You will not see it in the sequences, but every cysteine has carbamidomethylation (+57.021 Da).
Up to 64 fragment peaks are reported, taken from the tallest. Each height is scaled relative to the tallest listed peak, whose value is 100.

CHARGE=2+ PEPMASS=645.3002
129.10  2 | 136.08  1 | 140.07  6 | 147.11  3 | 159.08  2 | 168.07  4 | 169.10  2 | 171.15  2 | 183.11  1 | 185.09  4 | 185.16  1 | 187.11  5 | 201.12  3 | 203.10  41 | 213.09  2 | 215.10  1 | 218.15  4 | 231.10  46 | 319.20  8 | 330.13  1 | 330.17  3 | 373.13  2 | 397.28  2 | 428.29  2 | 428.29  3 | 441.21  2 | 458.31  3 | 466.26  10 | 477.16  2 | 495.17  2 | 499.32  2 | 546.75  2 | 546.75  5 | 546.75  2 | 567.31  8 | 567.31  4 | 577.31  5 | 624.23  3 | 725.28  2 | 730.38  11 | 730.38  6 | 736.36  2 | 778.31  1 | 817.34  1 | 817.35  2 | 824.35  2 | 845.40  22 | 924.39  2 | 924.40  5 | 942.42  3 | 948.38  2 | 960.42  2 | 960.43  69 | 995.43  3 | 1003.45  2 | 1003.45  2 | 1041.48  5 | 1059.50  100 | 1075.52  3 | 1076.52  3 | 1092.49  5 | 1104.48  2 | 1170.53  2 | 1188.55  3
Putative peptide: TEVDDYTFTAK
Confidence: 99%
PTMs: none
Chemical formula: C57H84N12O22
Calculated mass: 1288.5823 Da
Bond coverage: 10 of 10
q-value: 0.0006
Observed mass: 1288.586 Da
Specificity: one end was not made by the enzyme
Annotation:
y1-H2O: 129.10
imm(Y): 136.08
y1: 147.11
int(VD-CO): 187.11
y2-NH3: 201.12
a2: 203.10
b2-H2O: 213.09
int(VD): 215.10
y2: 218.15
b2: 231.10
y3: 319.20
int(VDD): 330.13
b3: 330.17
y4: 466.26
int(DDYT): 495.17
y5: 567.31
y6: 730.38
y7: 845.40
y8-H2O: 942.42
y8: 960.43
y9-H2O: 1041.48
y9: 1059.50
y10-H2O: 1170.53
y10: 1188.55

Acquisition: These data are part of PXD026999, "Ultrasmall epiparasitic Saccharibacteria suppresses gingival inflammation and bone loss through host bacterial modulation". Taxon: Schaalia odontolytica. Sample details: material: cell wall; medium: brain heart infusion (BHI) broth; time: 24 h growth; extract: mutanolysin-released cell wall proteins. Digestion protease: trypsin. Data were collected on Orbitrap Fusion.